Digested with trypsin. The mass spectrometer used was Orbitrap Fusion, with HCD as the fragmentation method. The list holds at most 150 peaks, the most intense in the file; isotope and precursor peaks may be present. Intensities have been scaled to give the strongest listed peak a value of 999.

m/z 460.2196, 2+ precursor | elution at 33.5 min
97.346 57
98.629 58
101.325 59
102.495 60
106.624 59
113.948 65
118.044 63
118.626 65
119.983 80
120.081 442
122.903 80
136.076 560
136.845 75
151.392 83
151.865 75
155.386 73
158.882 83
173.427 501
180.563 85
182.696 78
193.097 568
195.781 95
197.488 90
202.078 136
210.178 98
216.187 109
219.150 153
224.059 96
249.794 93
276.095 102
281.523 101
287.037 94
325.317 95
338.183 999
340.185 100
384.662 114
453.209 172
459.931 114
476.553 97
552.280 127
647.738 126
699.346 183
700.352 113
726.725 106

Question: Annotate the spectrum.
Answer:
| m/z | ion |
|---|---|
| 338.18 | y2 +YR |
| 453.21 | y3 +D |
| 552.28 | y4 +V |
| 699.35 | y5 +F |
| 193.10 | a2 |
| 120.08 | immonium F |
| 136.08 | immonium Y |
| 700.35 | y5+i |

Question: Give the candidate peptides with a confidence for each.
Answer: GYFVDYR - 98%

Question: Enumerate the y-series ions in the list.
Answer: y2, y3, y4 and y5.

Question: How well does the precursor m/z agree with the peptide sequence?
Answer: theoretical_mz=460.2191; error=+1.2 ppm.

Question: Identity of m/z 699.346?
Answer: m/z: 699.346 | Ion: y5 | Description: the last 5 residues (FVDYR), charge 1+